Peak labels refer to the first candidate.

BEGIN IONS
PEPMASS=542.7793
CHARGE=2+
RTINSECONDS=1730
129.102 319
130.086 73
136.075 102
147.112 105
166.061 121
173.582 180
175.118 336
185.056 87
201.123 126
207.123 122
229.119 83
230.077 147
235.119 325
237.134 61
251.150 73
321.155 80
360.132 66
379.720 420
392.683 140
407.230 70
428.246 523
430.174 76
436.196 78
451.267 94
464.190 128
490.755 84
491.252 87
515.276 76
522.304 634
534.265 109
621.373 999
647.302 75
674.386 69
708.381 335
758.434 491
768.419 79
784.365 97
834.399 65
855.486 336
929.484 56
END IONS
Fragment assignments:
- 175.12: y1 +R
- 451.27: y3 +LY
- 522.30: y4 +A
- 621.37: y5 +V
- 758.43: y6 +H
- 379.72: y6++
- 855.49: y7 +P
- 428.25: y7++
- 230.08: b2 +DN
- 464.19: b4 +PH
- 321.16: y2-NH3
- 436.20: a4
- 534.27: parent-NH3++
- 207.12: PH-CO internal
- 235.12: PH internal
- 237.13: HV internal
- 136.08: Imm-Y
Match: DNPHVALYR
Probability: 99%
Not ruled out: n/a
Modified residues: none
Elemental formula: C48H73N15O14
Mass error: -1.9 ppm
Matched intensity: 66%
Cleavages seen: 6 of 8
Protein: Hypoxia up-regulated protein 1 (Hyou1, Q9JKR6)
Observed mass: 1083.544 Da
Residues whose order the peaks leave open: D1-N2, L7-Y8

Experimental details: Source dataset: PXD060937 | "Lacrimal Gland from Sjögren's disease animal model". The sample originates from Mus musculus. The study compares the lacrimal gland proteome of a mouse model of Sjögren's disease and aqueous-deficient dry eye with wild-type control mice. Lacrimal glands from 38-week-old male NOD-derived NOR/LtJ mice and age- and sex-matched BALB/c controls were analysed by label-free quantitative proteomics. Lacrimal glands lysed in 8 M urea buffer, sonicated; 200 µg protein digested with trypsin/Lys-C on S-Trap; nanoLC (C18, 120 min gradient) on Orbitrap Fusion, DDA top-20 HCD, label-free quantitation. The sample: material: lacrimal gland; strain: BALB/c; health: healthy control; time: 38 weeks of age; extract: urea lysate, S-Trap tryptic digest. Proteins were cut into peptides with trypsin. Instrument: Orbitrap Fusion ETD (fragmentation by HCD).